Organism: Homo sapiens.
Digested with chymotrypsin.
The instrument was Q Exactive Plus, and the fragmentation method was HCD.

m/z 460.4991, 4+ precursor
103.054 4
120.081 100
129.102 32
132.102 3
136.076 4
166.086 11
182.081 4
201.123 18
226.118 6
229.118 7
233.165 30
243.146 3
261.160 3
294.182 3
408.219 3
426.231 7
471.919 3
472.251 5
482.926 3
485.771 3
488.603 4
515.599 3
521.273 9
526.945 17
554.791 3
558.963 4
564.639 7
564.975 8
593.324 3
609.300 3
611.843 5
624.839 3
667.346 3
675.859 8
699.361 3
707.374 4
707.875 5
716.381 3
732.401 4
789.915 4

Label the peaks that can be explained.
y1 +F: 166.09
y2 +K: 294.18
y3 +N: 408.22
y5 +NS: 609.30
y9²⁺: 554.79
y11²⁺ +NK: 675.86
y12²⁺ +L: 732.40
y12³⁺: 488.60
y13²⁺ +D: 789.92
y13³⁺: 526.95
y14³⁺ +I: 564.64
b2 +FI: 261.16
b12²⁺: 716.38
y11-NH3²⁺: 667.35
b2-H2O: 243.15
b8-H2O²⁺: 485.77
b12-H2O²⁺: 707.37
b12-NH3²⁺: 707.88
a2: 233.17
internal ID-CO: 201.12
internal ID: 229.12
Imm-F: 120.08
y14³⁺ iso1: 564.98

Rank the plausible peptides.
1. FIDLNKKENKNSNKF (near certain)

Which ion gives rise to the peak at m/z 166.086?
You are looking at y1 at m/z 166.086, which corresponds to the last residue (F), charge 1+.

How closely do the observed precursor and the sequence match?
The theoretical value, m/z 460.4994, yields a relative error of -0.7 ppm.